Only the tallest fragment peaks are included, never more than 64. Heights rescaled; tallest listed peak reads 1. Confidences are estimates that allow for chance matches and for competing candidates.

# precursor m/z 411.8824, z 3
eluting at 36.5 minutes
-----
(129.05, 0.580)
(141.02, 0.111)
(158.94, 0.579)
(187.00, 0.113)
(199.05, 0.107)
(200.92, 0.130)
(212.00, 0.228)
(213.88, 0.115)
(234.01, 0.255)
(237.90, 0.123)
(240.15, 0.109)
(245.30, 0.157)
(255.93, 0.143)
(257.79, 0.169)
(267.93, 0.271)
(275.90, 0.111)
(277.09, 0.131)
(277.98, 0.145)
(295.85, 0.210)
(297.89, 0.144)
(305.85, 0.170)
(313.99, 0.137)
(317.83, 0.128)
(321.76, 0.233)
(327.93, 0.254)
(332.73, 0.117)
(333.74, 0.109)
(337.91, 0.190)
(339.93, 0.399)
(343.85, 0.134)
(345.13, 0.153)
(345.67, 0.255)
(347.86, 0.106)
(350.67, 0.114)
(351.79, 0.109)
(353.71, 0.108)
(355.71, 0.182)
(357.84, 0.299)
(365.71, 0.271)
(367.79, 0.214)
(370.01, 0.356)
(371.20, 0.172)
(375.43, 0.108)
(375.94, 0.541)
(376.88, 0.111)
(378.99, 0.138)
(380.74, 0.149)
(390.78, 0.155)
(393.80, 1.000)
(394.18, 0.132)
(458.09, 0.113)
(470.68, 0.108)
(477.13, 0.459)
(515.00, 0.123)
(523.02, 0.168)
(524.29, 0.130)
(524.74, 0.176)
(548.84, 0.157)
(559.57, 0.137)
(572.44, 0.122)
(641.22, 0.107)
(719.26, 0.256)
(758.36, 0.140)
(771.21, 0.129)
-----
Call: DAAEKEITAASK
Assignment confidence: near certain, 99%
Elemental formula: C51H88N14O21
Monoisotopic mass: 1232.6248 Da
Intensity explained: 29%
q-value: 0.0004
Taxon: Cupriavidus necator
Stretches of unproven order: D1-A2, A3-K5, S11-K12
Peak annotations:
y2	234.01
y4	375.94
y5	477.13
y6 2+	295.85
y7	719.26
y10 2+	524.29
b2	187.00
b7 2+	378.99
y1-H2O	129.05
a2	158.94
b7-H2O 2+ or b4-NH3	370.01
y4 isotope	376.88

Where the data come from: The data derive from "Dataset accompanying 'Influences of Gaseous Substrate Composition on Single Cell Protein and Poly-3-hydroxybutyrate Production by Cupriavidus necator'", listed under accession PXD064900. The sample was sourced from Cupriavidus necator H16. Cell lysis and trypsin digestion by pressure cycling; nanoLC 240 min on Ultimate 3000 with Orbitrap Fusion Lumos, data-dependent OT-IT acquisition; label-free quantification in Proteome Discoverer. Conditions of this sample: strain: H16 (ATCC 17699); material: cell pellet; medium: defined minimal medium DSM 55 modified. Digest: trypsin. Spectra were acquired on Orbitrap Fusion Lumos. Fragments were measured at unit resolution, so match them within 0.5 m/z.